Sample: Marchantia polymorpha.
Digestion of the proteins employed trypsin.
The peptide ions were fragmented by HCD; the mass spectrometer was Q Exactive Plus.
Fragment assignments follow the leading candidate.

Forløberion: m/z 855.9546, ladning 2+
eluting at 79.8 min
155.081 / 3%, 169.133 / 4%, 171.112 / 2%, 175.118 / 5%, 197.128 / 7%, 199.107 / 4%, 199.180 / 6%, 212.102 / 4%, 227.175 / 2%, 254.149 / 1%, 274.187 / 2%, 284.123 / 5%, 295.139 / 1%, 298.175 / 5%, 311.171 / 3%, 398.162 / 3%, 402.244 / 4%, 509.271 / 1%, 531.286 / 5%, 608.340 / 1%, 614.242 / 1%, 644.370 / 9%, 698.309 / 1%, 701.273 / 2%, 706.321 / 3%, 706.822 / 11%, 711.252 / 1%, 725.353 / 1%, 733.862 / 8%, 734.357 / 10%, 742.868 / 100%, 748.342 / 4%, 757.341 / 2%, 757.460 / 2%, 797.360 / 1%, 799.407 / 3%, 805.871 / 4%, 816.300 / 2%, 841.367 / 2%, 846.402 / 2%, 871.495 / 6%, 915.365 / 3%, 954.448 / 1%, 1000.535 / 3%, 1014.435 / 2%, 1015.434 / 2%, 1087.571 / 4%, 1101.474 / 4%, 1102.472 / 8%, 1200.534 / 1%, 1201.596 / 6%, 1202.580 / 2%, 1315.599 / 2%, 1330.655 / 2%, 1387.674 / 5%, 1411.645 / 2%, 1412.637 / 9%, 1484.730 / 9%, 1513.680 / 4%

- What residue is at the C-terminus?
  The residue is arginine (R).

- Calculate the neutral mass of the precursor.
  A neutral mass of 1709.895 Da follows from (m/z − 1.00728) × 2.

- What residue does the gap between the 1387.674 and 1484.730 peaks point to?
  The observed gap, 97.056, agrees with the residue mass of proline (P), 97.053.

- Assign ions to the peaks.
  155.081 int(PG) | 175.118 y1 | 199.180 a2 | 227.175 b2 | 274.187 y2 | 284.123 int(PGE) | 398.162 int(PGEN) | 402.244 y3 | 531.286 y4 | 614.242 int(PGENSE) | 644.370 y5 | 733.862 y13-H2O++ | 734.357 y13-NH3++ | 742.868 y13++ | 757.460 y6 | 799.407 y14++ | 871.495 y7 | 954.448 b9 | 1000.535 y8 | 1087.571 y9 | 1330.655 y11 | 1387.674 y12 | 1484.730 y13

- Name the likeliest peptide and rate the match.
  LLPGENSENILEQVR (99%)